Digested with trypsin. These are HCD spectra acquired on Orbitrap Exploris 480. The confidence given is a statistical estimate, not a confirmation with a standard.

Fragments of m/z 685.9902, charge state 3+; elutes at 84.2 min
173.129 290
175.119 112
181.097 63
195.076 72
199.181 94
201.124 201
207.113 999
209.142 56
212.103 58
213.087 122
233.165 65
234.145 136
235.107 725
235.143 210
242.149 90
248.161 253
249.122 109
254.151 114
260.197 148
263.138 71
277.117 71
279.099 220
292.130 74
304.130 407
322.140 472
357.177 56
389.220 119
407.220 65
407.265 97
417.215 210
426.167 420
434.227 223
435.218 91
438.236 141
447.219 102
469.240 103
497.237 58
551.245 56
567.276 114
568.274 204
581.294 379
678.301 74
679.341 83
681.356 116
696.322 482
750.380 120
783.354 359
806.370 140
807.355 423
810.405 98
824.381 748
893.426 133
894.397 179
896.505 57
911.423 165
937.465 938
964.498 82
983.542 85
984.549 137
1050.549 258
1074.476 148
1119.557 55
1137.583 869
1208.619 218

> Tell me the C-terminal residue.
K, that is, lysine.

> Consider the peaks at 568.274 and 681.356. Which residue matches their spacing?
The spacing comes out at 113.082. That corresponds to leucine or isoleucine (L/I), residue mass 113.084.

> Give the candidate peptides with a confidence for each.
1. NPDGIALETAYQSEEGFSK	confident

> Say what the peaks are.
y2+	234.145
y4+	438.236
y5+	567.276
y6+	696.322
y7+	783.354
y9+	1074.476
b2+	212.103
b5+	497.237
b6+	568.274
b7+	681.356
b8+	810.405
b2-NH3+	195.076
b6-NH3+	551.245
a5+	469.240
Likely also present: YASLIQDFGETK [z=2] - b2+ 235.107, y2+ 248.161, b3+ 322.140, y4+ 434.227, y5+ 581.294, y7+ 824.381, y8+ 937.465, y9+ 1050.549, y10+ 1137.583, y11+ 1208.619